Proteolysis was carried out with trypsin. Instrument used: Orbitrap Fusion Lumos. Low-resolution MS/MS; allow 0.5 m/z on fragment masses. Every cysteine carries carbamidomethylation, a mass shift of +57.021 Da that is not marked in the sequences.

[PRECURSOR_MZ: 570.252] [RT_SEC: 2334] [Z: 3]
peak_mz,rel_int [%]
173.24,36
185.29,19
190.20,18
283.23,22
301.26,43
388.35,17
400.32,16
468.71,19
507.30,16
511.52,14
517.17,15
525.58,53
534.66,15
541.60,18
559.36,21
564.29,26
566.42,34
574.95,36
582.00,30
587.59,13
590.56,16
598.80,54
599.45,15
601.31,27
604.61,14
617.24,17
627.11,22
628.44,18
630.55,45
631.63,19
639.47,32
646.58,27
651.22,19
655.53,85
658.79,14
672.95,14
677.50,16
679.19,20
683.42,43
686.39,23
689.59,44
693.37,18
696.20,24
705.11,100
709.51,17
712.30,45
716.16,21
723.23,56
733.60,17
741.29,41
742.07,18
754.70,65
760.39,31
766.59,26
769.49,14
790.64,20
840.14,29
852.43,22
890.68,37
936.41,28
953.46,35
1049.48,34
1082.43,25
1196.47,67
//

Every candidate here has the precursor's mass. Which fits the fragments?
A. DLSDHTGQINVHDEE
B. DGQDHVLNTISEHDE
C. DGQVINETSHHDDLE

Option C.

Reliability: 0.99
Ion assignments: 173.24 b2, 283.23 b3-18, 301.26 b3, 400.32 b4, 598.80 y10(2+), 628.44 y5, 646.58 y11-18(2+), 655.53 y11(2+), 705.11 y12(2+), 852.43 y7, 953.46 y8, 1082.43 y9, 1196.47 y10